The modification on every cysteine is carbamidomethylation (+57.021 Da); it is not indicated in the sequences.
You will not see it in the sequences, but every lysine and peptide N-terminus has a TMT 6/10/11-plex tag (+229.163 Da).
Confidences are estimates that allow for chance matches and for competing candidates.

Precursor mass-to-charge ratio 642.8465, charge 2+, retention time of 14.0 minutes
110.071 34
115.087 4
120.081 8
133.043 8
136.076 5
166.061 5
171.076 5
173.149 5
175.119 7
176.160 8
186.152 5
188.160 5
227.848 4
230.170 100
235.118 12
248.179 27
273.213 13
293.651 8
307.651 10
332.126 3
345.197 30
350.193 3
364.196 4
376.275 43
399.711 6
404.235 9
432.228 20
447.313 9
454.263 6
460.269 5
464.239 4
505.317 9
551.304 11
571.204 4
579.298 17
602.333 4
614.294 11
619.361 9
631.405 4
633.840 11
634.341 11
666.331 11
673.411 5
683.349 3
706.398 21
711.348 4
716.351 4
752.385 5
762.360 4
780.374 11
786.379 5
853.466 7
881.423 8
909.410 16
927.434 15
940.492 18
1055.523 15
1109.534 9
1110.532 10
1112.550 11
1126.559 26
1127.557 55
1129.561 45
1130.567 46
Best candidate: DSFSNEK
Posterior probability: 0.99
Could also be: n/a
Mods: only the fixed ones | Monoisotopic mass: 1283.6763 Da | Explained intensity: 44% | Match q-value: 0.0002 | Observed mass: 1283.678 Da
Ions assigned:
376.28 → y(1)
505.32 → y(2)
619.36 → y(3)
706.40 → y(4)
853.47 → y(5)
940.49 → y(6)
345.20 → b(1)
432.23 → b(2)
579.30 → b(3)
666.33 → b(4)
780.37 → b(5)
909.41 → b(6)
602.33 → y(3)-NH3
762.36 → b(5)-H2O
404.24 → a(2)
551.30 → a(3)
881.42 → a(6)
633.84 → p-H2O++
634.34 → p-NH3++
120.08 → imm. F
230.17 → intact tag

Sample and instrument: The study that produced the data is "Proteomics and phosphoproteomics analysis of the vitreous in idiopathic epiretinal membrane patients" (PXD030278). Taxonomy: Homo sapiens. Sample details: material: vitreous humor. Proteins were subjected to digestion with trypsin. Fragment spectra were generated by HCD and measured on Orbitrap Exploris 480.